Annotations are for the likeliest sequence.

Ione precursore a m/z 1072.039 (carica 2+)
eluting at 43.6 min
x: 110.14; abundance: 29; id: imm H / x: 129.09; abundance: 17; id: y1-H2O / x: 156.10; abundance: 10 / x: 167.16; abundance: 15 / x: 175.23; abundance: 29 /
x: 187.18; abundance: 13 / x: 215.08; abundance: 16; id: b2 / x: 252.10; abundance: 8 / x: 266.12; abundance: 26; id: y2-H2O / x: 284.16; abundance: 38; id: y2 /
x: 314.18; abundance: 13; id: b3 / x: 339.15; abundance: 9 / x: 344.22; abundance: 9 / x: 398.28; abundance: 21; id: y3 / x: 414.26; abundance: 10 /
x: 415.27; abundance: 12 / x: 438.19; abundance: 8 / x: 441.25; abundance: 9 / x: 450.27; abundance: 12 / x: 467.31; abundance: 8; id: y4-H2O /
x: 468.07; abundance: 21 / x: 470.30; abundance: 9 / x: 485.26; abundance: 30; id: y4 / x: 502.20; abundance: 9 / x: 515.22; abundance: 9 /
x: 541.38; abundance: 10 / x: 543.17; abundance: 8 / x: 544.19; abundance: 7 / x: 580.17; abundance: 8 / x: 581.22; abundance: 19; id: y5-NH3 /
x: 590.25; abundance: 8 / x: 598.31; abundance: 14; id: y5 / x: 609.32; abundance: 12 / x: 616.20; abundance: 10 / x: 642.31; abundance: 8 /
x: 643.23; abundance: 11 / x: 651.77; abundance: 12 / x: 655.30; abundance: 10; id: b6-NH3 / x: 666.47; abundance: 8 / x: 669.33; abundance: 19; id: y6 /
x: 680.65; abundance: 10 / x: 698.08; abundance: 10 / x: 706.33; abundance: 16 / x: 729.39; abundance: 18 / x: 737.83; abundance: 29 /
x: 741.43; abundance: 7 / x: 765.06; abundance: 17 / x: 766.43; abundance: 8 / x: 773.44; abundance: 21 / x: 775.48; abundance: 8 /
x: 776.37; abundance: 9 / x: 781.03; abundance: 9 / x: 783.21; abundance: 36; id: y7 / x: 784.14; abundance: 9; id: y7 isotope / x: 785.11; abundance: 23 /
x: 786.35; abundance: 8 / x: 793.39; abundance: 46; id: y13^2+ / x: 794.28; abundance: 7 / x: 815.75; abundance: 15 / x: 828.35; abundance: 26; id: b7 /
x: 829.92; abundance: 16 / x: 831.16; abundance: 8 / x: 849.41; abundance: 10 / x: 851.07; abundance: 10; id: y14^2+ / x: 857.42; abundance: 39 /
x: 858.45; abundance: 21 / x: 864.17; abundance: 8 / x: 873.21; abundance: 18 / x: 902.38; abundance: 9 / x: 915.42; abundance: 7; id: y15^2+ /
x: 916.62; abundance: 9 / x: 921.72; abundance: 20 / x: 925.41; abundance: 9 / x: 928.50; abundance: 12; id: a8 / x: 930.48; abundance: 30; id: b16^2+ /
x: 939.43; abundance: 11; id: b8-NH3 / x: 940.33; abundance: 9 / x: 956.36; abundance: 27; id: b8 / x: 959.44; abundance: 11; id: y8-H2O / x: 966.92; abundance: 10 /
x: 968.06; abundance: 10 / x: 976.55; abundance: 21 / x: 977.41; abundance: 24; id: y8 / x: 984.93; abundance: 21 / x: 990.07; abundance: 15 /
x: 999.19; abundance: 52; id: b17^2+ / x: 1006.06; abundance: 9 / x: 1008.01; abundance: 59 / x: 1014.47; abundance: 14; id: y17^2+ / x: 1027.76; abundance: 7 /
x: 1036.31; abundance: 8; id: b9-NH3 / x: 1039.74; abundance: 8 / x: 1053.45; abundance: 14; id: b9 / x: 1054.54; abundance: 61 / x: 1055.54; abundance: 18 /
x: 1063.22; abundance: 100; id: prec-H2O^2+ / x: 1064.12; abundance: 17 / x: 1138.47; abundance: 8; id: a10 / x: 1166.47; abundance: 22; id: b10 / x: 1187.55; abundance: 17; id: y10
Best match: DVVEDNRQPLH(+57.02)NALSNHK, probable, 90%
Modifications: carbamidomethylation on H11 | Calculated mass: 2142.0566 Da | Matched intensity: 44% | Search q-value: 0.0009 | From protein: Putative major capsid protein (SPN3US_0075, G5DEG8) | Protein positions: 196-213 | Measured neutral mass: 2142.063 Da

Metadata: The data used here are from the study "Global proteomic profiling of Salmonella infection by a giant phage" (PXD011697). Species sampled: Salmonella phage SPN3US. Sample details: material: cells; medium: M9CA medium with glucose. Protein digestion was performed with trypsin. For these measurements the instrument was Orbitrap Fusion Lumos. Fragments were measured at unit resolution, so match them within 0.5 m/z.